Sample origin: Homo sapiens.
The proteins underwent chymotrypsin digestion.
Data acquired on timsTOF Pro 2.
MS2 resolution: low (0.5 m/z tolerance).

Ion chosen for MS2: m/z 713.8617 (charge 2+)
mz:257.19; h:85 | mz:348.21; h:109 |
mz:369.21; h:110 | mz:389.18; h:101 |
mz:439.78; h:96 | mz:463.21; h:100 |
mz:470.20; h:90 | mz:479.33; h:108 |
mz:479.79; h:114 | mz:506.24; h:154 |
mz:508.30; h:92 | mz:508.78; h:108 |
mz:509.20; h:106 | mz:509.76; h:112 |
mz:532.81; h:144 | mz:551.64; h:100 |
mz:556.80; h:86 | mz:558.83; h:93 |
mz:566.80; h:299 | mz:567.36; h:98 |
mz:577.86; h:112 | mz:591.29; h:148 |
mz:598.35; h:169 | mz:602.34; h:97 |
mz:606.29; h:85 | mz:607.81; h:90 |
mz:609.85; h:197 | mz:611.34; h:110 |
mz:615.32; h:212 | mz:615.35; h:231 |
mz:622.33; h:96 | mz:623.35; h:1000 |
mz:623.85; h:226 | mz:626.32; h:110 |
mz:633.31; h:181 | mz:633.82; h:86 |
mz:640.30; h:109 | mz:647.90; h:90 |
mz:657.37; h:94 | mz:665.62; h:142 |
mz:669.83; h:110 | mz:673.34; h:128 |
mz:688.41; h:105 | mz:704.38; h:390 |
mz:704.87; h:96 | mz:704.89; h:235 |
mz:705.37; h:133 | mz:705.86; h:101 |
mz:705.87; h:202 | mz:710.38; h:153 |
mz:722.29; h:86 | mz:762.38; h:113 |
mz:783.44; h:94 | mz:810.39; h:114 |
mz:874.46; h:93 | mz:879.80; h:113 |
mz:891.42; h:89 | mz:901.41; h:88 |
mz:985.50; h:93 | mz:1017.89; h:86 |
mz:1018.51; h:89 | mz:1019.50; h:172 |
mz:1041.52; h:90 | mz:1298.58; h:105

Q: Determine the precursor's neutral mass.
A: 1425.709 Da [(m/z − 1.00728) × 2].

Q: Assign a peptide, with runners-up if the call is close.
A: KEELDFQKNIY
Match probability: 99%

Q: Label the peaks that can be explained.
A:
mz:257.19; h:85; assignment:? | mz:348.21; h:109; assignment:? |
mz:369.21; h:110; assignment:b3-H2O | mz:389.18; h:101; assignment:? |
mz:439.78; h:96; assignment:? | mz:463.21; h:100; assignment:? |
mz:470.20; h:90; assignment:? | mz:479.33; h:108; assignment:? |
mz:479.79; h:114; assignment:? | mz:506.24; h:154; assignment:? |
mz:508.30; h:92; assignment:? | mz:508.78; h:108; assignment:? |
mz:509.20; h:106; assignment:? | mz:509.76; h:112; assignment:? |
mz:532.81; h:144; assignment:? | mz:551.64; h:100; assignment:? |
mz:556.80; h:86; assignment:? | mz:558.83; h:93; assignment:? |
mz:566.80; h:299; assignment:? | mz:567.36; h:98; assignment:? |
mz:577.86; h:112; assignment:? | mz:591.29; h:148; assignment:? |
mz:598.35; h:169; assignment:b5-NH3 | mz:602.34; h:97; assignment:? |
mz:606.29; h:85; assignment:? | mz:607.81; h:90; assignment:? |
mz:609.85; h:197; assignment:? | mz:611.34; h:110; assignment:? |
mz:615.32; h:212; assignment:? | mz:615.35; h:231; assignment:b5 |
mz:622.33; h:96; assignment:? | mz:623.35; h:1000; assignment:b10++ |
mz:623.85; h:226; assignment:? | mz:626.32; h:110; assignment:? |
mz:633.31; h:181; assignment:? | mz:633.82; h:86; assignment:? |
mz:640.30; h:109; assignment:? | mz:647.90; h:90; assignment:? |
mz:657.37; h:94; assignment:? | mz:665.62; h:142; assignment:? |
mz:669.83; h:110; assignment:? | mz:673.34; h:128; assignment:? |
mz:688.41; h:105; assignment:? | mz:704.38; h:390; assignment:p-H2O++ |
mz:704.87; h:96; assignment:? | mz:704.89; h:235; assignment:? |
mz:705.37; h:133; assignment:? | mz:705.86; h:101; assignment:? |
mz:705.87; h:202; assignment:? | mz:710.38; h:153; assignment:? |
mz:722.29; h:86; assignment:? | mz:762.38; h:113; assignment:b6 |
mz:783.44; h:94; assignment:? | mz:810.39; h:114; assignment:? |
mz:874.46; h:93; assignment:? | mz:879.80; h:113; assignment:? |
mz:891.42; h:89; assignment:? | mz:901.41; h:88; assignment:? |
mz:985.50; h:93; assignment:? | mz:1017.89; h:86; assignment:? |
mz:1018.51; h:89; assignment:b8 | mz:1019.50; h:172; assignment:? |
mz:1041.52; h:90; assignment:? | mz:1298.58; h:105; assignment:y10

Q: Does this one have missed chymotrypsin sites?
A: 2 skipped, after L4 and F6.